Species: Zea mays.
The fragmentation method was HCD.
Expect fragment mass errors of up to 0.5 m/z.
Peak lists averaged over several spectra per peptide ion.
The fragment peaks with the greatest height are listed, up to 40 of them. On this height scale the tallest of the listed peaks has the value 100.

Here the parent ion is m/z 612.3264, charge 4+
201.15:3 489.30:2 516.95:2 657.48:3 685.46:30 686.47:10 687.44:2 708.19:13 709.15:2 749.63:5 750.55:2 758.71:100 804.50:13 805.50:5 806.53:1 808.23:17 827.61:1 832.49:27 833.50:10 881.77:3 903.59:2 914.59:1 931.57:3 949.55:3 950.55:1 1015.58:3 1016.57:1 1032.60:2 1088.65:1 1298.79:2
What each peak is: 489.30 [y4]; 949.55 [y8]; 708.19 [y12(2+)]; 758.71 [y13(2+)]; 808.23 [y14(2+)]; 881.77 [y15(2+)]; 685.46 [b6]; 832.49 [b7]; 1032.60 [b9]; 516.95 [b9(2+)]; 1298.79 [y11-NH3]; 1015.58 [b9-NH3]; 657.48 [a6]; 804.50 [a7]; 686.47 [b6 iso1]; 833.50 [b7 iso1]; 950.55 [y8 iso1]; 1016.57 [b9-NH3 iso1]
Top hit: RVEEGNFVTVPLRAEFLENAR [90%]
Formula: C108H172N32O33
Matched intensity: 89%
Bonds covered: 6 of 20